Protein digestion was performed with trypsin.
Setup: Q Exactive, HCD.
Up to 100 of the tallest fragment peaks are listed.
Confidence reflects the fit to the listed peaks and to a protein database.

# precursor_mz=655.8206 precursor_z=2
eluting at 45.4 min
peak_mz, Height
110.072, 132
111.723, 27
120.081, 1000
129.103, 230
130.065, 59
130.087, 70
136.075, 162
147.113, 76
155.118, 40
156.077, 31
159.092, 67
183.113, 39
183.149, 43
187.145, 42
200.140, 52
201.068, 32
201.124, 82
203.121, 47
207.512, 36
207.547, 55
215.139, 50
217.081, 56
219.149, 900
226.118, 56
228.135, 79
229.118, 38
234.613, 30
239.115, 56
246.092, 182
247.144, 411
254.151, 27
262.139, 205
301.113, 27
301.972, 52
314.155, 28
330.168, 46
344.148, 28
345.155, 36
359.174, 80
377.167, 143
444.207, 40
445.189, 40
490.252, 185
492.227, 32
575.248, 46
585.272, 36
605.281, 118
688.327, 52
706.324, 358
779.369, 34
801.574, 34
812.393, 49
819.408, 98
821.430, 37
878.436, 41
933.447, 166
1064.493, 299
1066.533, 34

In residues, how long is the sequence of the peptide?
11 residues in total.

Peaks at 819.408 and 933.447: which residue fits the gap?
It works out to 114.039, which fits asparagine (N) (residue mass 114.043).

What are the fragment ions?
120.081 is F immonium; 129.103 is y1-H2O; 130.087 is y1-NH3; 147.113 is y1; 187.145 is internal IT-CO; 200.140 is internal NI-CO; 201.124 is internal DI-CO; 215.139 is internal IT; 217.081 is internal TD; 219.149 is a2; 228.135 is internal NI; 229.118 is internal DI; 246.092 is internal MN; 247.144 is b2; 262.139 is y2; 330.168 is internal ITD; 344.148 is internal DID; 345.155 is y6-NH3++; 359.174 is internal MNI; 377.167 is y3; 444.207 is internal NITD; 490.252 is y4; 492.227 is b4; 605.281 is y5; 706.324 is y6; 819.408 is y7; 933.447 is y8; 1064.493 is y9

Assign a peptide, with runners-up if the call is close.
1) FVMNITDIDDK - very strong

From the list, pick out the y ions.
y1, y2, y3, y4, y5, y6, y7, y8 and y9.

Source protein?
cysteine--tRNA ligase (BJF96_g6768, A0A2J8CUM2), residues 67 to 77.